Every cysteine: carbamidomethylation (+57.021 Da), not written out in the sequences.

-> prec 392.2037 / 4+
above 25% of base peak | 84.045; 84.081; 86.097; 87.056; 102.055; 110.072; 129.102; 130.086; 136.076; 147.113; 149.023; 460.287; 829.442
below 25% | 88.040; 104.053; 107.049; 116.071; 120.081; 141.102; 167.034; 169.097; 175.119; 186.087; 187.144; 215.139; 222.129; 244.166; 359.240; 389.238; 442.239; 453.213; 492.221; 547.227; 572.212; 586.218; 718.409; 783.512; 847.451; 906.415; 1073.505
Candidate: NYRGDIENSKIEK, 90%
Modifications: none
Molecular formula: C66H108N20O24
Monoisotopic mass: 1564.7845 Da
Precursor error: +0.7 ppm
Intensity explained: 55%
Protein match: MHD domain-containing protein (NEMVEDRAFT_v1g162648, A7RTW3)
Taxon: Nematostella vectensis
Measured neutral mass: 1564.786 Da
Order not shown by the fragments: N1-I6, N8-K10, I11-E12
Marked peaks:
147.11	y1
389.24	y3
718.41	y6
847.45	y7
129.10	y1-H2O
130.09	y1-NH3
829.44	y7-H2O
87.06	a1
442.24	RGDI internal
492.22	YRGD internal
84.05	immonium E-H2O
84.08	immonium K-NH3
86.10	immonium L/I
88.04	immonium D
102.06	immonium E
136.08	immonium Y

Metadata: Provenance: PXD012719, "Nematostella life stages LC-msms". The sample analysed here came from Nematostella vectensis. Protease for the digest: trypsin. The instrument in this experiment was Q Exactive. Peaks come from MaxQuant's processed lists, in which most multiply charged fragments are given as 1+.